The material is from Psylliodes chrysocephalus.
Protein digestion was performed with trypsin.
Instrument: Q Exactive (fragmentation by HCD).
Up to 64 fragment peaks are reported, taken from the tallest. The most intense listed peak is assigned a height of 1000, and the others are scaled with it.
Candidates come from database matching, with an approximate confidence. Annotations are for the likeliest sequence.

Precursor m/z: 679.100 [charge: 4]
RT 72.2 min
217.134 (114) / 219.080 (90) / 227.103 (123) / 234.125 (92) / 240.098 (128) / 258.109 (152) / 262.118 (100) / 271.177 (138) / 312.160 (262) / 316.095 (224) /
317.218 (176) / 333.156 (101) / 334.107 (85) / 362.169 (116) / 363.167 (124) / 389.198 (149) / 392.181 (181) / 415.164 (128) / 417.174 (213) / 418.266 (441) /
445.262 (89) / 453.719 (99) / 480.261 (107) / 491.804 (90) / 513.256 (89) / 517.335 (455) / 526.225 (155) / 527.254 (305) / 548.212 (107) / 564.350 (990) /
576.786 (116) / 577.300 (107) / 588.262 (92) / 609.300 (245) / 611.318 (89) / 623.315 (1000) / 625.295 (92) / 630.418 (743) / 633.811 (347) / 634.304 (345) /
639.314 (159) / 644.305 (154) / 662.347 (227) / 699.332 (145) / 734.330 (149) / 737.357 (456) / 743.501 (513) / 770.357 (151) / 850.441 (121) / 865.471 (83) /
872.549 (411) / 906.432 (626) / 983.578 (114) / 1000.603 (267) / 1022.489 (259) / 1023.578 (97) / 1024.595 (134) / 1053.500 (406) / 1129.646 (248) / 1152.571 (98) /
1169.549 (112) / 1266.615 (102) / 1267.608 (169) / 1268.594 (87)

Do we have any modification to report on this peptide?
No modifications to list.

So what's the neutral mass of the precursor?
M = (m/z − 1.00728) × 4 = 2712.371 Da.

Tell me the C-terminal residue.
Lysine, written K.

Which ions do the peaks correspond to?
630.418	y6
906.432	b9
743.501	y7
517.335	y5
418.266	y4
872.549	y8
1053.500	b10
634.304	b12++
527.254	b10++
1000.603	y9
1129.646	y10
609.300	b6
316.095	int(DMS-H2O)
317.218	y3
258.109	int(EQ)
734.330	b14-H2O++
389.198	b8++
240.098	int(EQ-H2O)
227.103	int(PE)
362.169	int(FVD)
576.786	b11++
983.578	y9-NH3
480.261	b5
453.719	b9++
1152.571	b11
625.295	b12-H2O++
491.804	y9-H2O++
219.080	int(MS)
334.107	int(DMS)

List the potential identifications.
* ASIHAEAPEFVDMSVEQEILVTGIK 0.99

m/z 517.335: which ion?
The signal at m/z 517.335 is annotated y5: the last 5 residues (VTGIK), charge 1+.

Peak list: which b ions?
b5, b6, b8, b9, b10, b11 and b12.

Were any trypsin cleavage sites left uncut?
Count: 0.

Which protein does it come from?
ATP synthase subunit beta (PSYICH_LOCUS10510, A0A9P0GE64), residues 154 to 178; the same sequence is also encoded elsewhere (other genes: 1).